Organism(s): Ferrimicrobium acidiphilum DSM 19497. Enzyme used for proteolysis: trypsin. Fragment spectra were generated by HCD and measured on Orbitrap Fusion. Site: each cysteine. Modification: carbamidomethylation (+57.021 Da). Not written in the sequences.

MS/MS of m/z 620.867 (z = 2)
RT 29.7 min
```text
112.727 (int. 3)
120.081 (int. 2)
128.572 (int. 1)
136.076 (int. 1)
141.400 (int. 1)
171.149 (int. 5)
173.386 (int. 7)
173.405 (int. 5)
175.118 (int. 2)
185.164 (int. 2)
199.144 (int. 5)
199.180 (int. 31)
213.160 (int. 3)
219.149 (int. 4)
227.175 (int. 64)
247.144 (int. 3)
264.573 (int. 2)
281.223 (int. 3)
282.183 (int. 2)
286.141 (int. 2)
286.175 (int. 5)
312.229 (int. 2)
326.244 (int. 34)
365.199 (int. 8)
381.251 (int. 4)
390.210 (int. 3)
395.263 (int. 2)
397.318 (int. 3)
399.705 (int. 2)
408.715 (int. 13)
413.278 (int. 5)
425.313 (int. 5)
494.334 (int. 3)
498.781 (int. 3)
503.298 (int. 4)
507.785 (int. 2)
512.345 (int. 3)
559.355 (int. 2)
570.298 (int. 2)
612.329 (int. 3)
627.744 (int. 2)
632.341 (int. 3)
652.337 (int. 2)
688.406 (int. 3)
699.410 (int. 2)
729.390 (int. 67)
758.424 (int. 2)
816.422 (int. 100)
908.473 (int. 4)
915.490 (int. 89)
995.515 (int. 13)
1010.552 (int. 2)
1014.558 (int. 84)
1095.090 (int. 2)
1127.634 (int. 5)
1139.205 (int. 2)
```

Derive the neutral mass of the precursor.
1239.719 Da, obtained as 2 × (m/z − 1.00728).

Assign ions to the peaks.
171.149 -> int(VV-CO), 175.118 -> y1, 185.164 -> int(LV-CO), 199.144 -> int(VV), 199.180 -> a2, 213.160 -> int(LV), 227.175 -> b2, 286.175 -> int(VVS), 312.229 -> int(LVV), 326.244 -> b3, 365.199 -> y6^2, 390.210 -> y3, 397.318 -> a4, 399.705 -> y7-H2O^2, 408.715 -> y7^2, 425.313 -> b4, 494.334 -> b5-H2O, 498.781 -> y9-H2O^2, 503.298 -> y4, 507.785 -> y9^2, 512.345 -> b5, 632.341 -> y5, 729.390 -> y6, 816.422 -> y7, 915.490 -> y8, 1014.558 -> y9, 1127.634 -> y10

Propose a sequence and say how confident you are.
ILVVSPELSQR, probability 0.99

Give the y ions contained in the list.
y1, y3, y4, y5, y6, y7, y8, y9 and y10.

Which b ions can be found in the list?
b2, b3, b4 and b5.

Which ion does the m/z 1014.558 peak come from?
It is y9 at m/z 1014.558: the last 9 residues (VVSPELSQR), charge 1+.